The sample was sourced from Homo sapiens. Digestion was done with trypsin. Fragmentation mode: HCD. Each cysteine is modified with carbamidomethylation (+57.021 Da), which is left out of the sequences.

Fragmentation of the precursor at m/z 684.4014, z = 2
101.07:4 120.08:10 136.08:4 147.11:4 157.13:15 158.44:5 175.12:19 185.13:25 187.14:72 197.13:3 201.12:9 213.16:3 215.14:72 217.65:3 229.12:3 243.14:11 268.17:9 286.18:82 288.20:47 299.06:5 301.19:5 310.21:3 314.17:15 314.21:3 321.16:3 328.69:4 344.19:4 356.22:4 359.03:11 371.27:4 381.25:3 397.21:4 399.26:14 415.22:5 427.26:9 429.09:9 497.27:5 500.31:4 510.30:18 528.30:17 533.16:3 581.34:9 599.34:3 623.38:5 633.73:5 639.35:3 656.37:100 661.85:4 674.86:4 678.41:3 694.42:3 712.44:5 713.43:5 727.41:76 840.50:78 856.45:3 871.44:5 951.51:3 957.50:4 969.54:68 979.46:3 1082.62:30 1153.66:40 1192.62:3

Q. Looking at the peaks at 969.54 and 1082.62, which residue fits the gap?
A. Between the peaks lies a gap of 113.08, matching leucine or isoleucine (L/I), for which the residue mass is 113.08.

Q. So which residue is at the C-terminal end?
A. The residue is arginine (R).

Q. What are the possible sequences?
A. TLAIELAPR[Deamidated]NIR
ID confidence: 90%

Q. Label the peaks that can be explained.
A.
| m/z | ion |
|---|---|
| 157.13 | LA-CO internal |
| 175.12 | y1 |
| 185.13 | LA internal |
| 187.14 | a2 |
| 197.13 | b2-H2O |
| 215.14 | b2 |
| 243.14 | IE internal |
| 268.17 | b3-H2O |
| 286.18 | b3 |
| 288.20 | y2 |
| 314.17 | AIE internal |
| 356.22 | IEL internal |
| 381.25 | b4-H2O |
| 399.26 | b4 |
| 500.31 | a5 |
| 510.30 | b5-H2O |
| 528.30 | b5 |
| 623.38 | b6-H2O |
| 639.35 | y5-NH3 |
| 656.37 | y5 |
| 694.42 | b7-H2O |
| 727.41 | y6 |
| 840.50 | y7 |
| 969.54 | y8 |
| 1082.62 | y9 |
| 1153.66 | y10 |

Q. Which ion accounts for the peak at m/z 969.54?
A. Peak m/z 969.54 -> y8: the last 8 residues (ELAPRNIR), charge 1+.

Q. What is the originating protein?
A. Putative dehydrogenase/reductase SDR family member 4-like 1 (DHRS4L1, P0CG22), residues 198 to 209; the same sequence is also encoded elsewhere (other genes: 2).

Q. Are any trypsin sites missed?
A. No, none.